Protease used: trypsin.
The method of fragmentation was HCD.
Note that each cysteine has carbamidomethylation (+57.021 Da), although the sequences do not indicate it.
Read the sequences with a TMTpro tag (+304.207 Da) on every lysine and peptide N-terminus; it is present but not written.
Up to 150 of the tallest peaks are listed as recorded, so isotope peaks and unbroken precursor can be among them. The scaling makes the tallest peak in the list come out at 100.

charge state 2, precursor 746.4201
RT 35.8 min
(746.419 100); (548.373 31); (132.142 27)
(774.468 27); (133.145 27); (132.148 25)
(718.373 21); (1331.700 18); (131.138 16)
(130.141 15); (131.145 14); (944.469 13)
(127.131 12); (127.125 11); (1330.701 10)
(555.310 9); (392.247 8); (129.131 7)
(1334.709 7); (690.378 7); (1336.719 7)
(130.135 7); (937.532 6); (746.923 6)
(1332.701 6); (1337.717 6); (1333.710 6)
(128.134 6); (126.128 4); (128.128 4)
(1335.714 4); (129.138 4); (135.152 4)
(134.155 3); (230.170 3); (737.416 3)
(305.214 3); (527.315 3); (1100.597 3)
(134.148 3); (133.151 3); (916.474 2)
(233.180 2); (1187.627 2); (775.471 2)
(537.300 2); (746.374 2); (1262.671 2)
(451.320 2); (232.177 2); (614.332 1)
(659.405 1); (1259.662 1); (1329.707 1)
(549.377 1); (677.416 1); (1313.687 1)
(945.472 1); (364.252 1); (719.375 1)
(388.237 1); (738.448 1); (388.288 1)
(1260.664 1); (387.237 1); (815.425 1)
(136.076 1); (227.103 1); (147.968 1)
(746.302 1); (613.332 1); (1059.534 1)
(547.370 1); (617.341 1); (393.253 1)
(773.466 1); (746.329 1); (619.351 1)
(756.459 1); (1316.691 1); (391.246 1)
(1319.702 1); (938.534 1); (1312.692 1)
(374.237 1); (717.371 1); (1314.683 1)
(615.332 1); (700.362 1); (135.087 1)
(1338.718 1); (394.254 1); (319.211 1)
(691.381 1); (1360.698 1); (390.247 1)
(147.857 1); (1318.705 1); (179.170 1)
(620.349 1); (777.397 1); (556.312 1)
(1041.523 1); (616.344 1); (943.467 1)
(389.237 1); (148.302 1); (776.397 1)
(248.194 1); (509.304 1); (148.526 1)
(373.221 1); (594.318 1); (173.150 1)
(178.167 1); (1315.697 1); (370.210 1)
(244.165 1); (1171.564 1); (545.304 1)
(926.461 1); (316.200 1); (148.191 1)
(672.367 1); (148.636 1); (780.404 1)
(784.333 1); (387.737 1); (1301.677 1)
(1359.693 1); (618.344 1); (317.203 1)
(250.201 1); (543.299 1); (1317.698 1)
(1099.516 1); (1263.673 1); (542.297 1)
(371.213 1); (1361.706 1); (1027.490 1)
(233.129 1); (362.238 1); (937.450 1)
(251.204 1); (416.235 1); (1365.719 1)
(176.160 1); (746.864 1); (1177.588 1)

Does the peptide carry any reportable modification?
Negative.

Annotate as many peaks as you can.
451.320 -> y1; 548.373 -> y2; 677.416 -> y3; 774.468 -> y4; 937.532 -> y5; 1100.597 -> y6; 392.247 -> b1; 555.310 -> b2; 718.373 -> b3; 815.425 -> b4; 944.469 -> b5; 1041.523 -> b6; 659.405 -> y3-H2O; 756.459 -> y4-H2O; 537.300 -> b2-H2O; 700.362 -> b3-H2O; 926.461 -> b5-H2O; 364.252 -> a1; 527.315 -> a2; 690.378 -> a3; 916.474 -> a5; 737.416 -> parent-H2O++; 746.419 -> parent++; 227.103 -> internal PE; 136.076 -> imm(Y); 305.214 -> cleaved tag; 126.128 -> tag reporter; 127.125 -> tag reporter; 127.131 -> tag reporter; 128.128 -> tag reporter; 128.134 -> tag reporter; 129.131 -> tag reporter; 129.138 -> tag reporter; 130.135 -> tag reporter; 130.141 -> tag reporter; 131.138 -> tag reporter; 131.145 -> tag reporter; 132.142 -> tag reporter; 132.148 -> tag reporter; 133.145 -> tag reporter; 133.151 -> tag reporter; 134.148 -> tag reporter; 134.155 -> tag reporter; 135.152 -> tag reporter; 393.253 -> b1 13C; 549.377 -> y2 13C; 556.312 -> b2 13C; 691.381 -> a3 13C; 719.375 -> b3 13C; 746.923 -> parent++ 13C; 775.471 -> y4 13C; 938.534 -> y5 13C; 945.472 -> b5 13C

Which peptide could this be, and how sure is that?
SYYPEPK [99%]

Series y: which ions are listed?
y1, y2, y3, y4, y5 and y6.

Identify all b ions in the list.
b1, b2, b3, b4, b5 and b6.

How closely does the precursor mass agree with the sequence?
m/z (calc) = 746.4206; error = -0.7 ppm.